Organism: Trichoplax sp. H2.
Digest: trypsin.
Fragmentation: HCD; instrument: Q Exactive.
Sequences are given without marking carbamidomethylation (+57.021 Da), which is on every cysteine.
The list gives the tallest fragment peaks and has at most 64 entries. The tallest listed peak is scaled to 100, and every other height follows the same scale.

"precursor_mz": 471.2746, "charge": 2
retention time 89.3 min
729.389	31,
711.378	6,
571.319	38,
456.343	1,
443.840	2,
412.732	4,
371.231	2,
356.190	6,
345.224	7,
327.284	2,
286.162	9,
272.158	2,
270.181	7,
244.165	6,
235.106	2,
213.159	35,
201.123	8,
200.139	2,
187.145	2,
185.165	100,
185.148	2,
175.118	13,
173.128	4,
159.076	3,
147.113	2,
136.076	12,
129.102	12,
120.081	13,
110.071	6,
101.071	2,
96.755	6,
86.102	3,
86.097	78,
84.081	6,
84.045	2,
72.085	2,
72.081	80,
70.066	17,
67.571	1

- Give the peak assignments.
  m/z 175.12: y1
m/z 345.22: y3
m/z 571.32: y5
m/z 286.16: y5++
m/z 729.39: y7
m/z 213.16: b2
m/z 270.18: b3
m/z 371.23: b4
m/z 711.38: y7-H2O
m/z 356.19: y7-H2O++
m/z 412.73: y8-H2O++
m/z 185.17: a2
m/z 159.08: int(GT)
m/z 272.16: int(LGT)
m/z 70.07: P immonium
m/z 72.08: V immonium
m/z 84.05: E-H2O immonium
m/z 86.10: L/I immonium

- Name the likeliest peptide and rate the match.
  1. VLGTPEVAR (confidence 0.95)